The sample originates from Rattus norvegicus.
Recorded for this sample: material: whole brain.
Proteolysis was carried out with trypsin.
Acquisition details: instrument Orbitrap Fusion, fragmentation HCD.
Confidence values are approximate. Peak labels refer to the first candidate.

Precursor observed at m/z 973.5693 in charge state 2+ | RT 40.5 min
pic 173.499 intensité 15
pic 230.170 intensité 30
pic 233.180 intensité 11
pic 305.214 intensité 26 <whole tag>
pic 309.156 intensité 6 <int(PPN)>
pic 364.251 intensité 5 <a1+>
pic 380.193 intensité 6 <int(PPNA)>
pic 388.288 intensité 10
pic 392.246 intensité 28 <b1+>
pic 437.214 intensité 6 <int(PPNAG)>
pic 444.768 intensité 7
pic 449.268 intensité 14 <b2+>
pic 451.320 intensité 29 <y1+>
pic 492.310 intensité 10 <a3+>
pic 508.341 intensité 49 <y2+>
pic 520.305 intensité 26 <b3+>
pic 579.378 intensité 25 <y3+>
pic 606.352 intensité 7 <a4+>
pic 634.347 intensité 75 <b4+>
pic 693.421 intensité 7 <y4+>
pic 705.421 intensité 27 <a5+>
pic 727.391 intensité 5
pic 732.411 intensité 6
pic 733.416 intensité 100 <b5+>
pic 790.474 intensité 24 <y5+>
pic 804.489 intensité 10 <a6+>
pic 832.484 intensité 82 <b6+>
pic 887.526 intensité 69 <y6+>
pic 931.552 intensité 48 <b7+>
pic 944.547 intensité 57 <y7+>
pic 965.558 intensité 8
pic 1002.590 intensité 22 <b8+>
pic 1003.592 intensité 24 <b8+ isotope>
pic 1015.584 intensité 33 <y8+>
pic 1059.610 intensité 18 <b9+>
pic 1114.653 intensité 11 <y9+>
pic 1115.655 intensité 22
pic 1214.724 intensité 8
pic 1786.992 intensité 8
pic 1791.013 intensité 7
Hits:
#1 (+304.21)-SGANVVVAGPPNAGK(+304.21), 0.99
Calculated mass: 1945.1242 Da
Precursor mass error: -0.1 ppm
Share of listed intensity explained: 86%
Cleavages seen: 14 of 14
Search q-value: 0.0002